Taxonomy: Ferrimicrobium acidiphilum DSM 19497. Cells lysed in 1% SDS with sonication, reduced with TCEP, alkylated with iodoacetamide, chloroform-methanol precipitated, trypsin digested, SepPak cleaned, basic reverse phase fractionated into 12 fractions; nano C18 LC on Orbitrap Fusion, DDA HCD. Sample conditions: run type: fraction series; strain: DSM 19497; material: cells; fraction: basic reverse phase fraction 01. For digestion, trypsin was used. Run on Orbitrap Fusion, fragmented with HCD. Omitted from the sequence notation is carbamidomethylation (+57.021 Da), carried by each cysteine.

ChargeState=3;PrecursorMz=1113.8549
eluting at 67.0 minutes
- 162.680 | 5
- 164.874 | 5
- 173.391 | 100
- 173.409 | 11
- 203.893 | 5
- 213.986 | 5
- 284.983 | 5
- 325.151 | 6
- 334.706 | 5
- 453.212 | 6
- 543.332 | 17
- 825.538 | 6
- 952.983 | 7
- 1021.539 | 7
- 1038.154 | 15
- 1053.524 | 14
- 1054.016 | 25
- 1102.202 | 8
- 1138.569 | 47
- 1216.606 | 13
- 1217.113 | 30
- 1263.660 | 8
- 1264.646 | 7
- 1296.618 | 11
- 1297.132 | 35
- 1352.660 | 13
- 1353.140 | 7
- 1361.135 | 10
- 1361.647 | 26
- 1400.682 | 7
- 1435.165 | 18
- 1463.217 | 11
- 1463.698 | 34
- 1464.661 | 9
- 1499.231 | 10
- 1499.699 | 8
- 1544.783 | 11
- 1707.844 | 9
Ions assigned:
ion	m/z
y11	1263.660
y16(2+)	952.983
y18(2+)	1054.016
y22(2+)	1217.113
y23(2+)	1297.132
y24(2+)	1361.647
y25(2+)	1435.165
y26(2+)	1463.698
y27(2+)	1499.231
y24-18(2+)	1352.660
y24-17(2+)	1353.140
b3-18	325.151
b5-18	453.212
Hits:
- EVNAGFECGVGLSDFQ(+0.98)DLHAGDLIETFELR, probability 0.40
Neutral mass: 3338.543 Da